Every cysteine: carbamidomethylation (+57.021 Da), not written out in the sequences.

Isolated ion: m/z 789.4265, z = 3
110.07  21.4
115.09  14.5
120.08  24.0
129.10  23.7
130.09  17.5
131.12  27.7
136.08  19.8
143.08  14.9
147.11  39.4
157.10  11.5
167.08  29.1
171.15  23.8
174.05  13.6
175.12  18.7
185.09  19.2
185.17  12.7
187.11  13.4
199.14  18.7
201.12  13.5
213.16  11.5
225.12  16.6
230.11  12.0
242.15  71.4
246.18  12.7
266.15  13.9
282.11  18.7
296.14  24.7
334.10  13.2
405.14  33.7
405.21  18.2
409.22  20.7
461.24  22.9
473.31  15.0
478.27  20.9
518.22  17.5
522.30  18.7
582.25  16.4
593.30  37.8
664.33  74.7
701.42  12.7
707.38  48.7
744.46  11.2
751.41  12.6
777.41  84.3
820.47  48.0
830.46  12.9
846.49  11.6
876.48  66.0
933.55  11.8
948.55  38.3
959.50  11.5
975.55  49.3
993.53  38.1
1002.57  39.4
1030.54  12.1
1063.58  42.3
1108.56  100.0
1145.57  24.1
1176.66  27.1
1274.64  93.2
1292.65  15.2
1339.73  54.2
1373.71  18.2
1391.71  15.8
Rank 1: AASALLHSIEDPSVVVLADW[Dioxidation]LK
P(correct): 0.90
Mods: dioxidation on W20; Formula: C107H172N26O34; Theoretical neutral mass: 2365.2529 Da; Precursor error: +2.0 ppm; Intensity explained: 57%; Backbone bonds with an ion: 13 of 21; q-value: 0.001; Residues the ladder does not order: A4-S8, I9-E10, P12-S13, W20-L21
Identified fragments: immonium H = 110.07, a2 = 115.09, y1-18 = 129.10, y1-17 = 130.09, b2 = 143.08, y1 = 147.11, internal-PS-28 = 157.10, internal-PS-18 = 167.08, internal-VV-28 = 171.15, internal-PS = 185.09, internal-VL-28 = 185.17, internal-SV = 187.11, internal-VV = 199.14, internal-SI = 201.12, internal-VL = 213.16, b3 = 230.11, internal-DW[Dioxidation] = 334.10, internal-ADW[Dioxidation] = 405.14, y3-17 = 461.24, y3 = 478.27, internal-LADW[Dioxidation] = 518.22, y4 = 593.30, y5 = 664.33, b8 = 751.41, y6 = 777.41, b9-18 = 846.49, y7 = 876.48, y8 = 975.55, b10 = 993.53, b11 = 1108.56, b13-18 = 1274.64, b13 = 1292.65, b14 = 1391.71

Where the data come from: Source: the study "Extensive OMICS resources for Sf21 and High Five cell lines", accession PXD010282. The study's record names Spodoptera frugiperda and Trichoplusia ni. Conditions of this sample: strain: Sf21; material: cells; extract: tryptic peptides, high pH reversed-phase prefractionated; method: MaxQuant Andromeda peak list, HCD FTMS. Proteolysis: trypsin. Where isotope peaks gave a fragment's charge, it was converted to its singly charged m/z.